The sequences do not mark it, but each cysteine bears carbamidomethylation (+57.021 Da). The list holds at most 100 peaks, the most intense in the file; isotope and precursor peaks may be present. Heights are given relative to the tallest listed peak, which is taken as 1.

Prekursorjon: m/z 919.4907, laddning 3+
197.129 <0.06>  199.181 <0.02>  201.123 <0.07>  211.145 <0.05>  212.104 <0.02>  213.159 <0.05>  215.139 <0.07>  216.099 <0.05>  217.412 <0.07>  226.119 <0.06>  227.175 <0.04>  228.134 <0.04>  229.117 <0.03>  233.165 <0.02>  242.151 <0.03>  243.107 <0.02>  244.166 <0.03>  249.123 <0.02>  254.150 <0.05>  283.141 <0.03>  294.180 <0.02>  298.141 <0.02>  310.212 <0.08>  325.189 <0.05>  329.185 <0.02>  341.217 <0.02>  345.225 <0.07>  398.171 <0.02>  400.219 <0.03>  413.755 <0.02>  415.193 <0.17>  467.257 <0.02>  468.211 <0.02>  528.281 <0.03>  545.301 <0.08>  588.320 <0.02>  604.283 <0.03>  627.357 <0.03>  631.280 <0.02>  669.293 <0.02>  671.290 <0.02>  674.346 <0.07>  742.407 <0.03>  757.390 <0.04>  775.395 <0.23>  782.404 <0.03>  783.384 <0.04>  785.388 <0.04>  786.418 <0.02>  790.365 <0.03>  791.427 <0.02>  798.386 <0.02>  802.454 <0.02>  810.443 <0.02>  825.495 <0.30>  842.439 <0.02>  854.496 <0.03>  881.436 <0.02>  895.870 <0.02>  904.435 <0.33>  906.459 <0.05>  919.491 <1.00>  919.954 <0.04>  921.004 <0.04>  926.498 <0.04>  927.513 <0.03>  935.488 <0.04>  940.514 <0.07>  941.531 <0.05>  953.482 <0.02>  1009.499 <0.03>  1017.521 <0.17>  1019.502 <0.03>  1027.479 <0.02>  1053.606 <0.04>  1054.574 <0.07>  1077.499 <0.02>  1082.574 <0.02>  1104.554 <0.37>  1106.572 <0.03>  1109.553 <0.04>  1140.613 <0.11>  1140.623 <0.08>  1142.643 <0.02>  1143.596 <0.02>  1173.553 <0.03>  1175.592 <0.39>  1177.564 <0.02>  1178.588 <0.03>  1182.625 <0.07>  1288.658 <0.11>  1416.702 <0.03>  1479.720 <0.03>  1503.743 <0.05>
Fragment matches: 345.225 (y3), 545.301 (y5), 674.346 (y6), 775.395 (y7), 904.435 (y8), 1017.521 (y9), 1104.554 (y10), 1175.592 (y11), 215.139 (b2), 854.496 (b8), 941.531 (b9), 1140.623 (b11), 528.281 (y5-NH3), 757.390 (y7-H2O), 197.129 (b2-H2O), 310.212 (b3-H2O), 919.491 (precursor+++), 201.123 (LS internal), 213.159 (LV internal), 216.099 (SQ internal), 228.134 (NL internal), 229.117 (VE internal), 242.151 (QL internal), 400.219 (LSQA internal)
Match: LTLVEANLSQALSQLASLETEAEGLR - confident, 99%
Elemental formula: C118H202N32O43; Calculated monoisotopic mass: 2755.4604 Da; Intensity explained: 56%; Organism: Danio rerio; Order not shown by the fragments: L1-T2, L3-L8, Q10-A11, L12-L15, A22-E23, G24-R26

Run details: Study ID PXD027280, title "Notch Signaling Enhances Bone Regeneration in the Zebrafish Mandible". The sample is from Danio rerio. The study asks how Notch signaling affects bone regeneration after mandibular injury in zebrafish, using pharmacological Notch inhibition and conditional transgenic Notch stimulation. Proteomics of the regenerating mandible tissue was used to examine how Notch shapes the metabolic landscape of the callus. The proteins underwent trypsin digestion. Spectra from Q Exactive HF. The software merged each recognised isotope cluster into one peak at charge 1.